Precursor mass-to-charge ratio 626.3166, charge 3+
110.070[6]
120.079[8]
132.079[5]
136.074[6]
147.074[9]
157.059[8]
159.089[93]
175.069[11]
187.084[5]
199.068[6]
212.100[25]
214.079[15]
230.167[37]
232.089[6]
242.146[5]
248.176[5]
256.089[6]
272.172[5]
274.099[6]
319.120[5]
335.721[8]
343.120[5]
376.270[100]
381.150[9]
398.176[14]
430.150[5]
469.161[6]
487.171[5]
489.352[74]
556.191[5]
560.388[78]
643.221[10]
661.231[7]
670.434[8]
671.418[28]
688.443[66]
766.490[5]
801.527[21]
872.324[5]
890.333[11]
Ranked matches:
1. SSGSEGSSPNWLQALK(+229.16) - 99%
Elemental formula: C78[13C]4H130N21[15N]O28; Monoisotopic mass: 1875.9529 Da; Share of listed intensity explained: 87%; Backbone bonds with an ion: 9 of 15; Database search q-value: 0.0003; Protein match: 182 kDa tankyrase-1-binding protein (Tnks1bp1, P58871); Neutral mass: 1875.928 Da; Order not fixed by the main ion series: E5-N10
Peaks accounted for: a2 at 147.074, b2-H2O at 157.059, W immonium at 159.089, b2 at 175.069, int PN at 212.100, b3-H2O at 214.079, intact tag at 230.167, b3 at 232.089, int LQ at 242.146, int GSE-H2O at 256.089, int GSE at 274.099, b4 at 319.120, y1 at 376.270, int PNW at 398.176, b5-H2O at 430.150, b6-H2O at 487.171, y2 at 489.352, y3 at 560.388, b8-H2O at 661.231, y4-H2O at 670.434, y4-NH3 at 671.418, y4 at 688.443, y5 at 801.527, b10-H2O at 872.324, b10 at 890.333

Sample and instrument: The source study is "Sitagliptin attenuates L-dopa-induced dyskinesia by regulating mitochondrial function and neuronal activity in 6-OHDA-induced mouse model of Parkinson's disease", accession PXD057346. Origin (species): Mus musculus. Experimental condition: run type: fraction series; material: striatum; mixed conditions: vehicle + L-dopa and sitagliptin + L-dopa; fraction: fraction 01. For digestion, trypsin was used. The peptide ions were fragmented by HCD; the mass spectrometer was Orbitrap Exploris 240.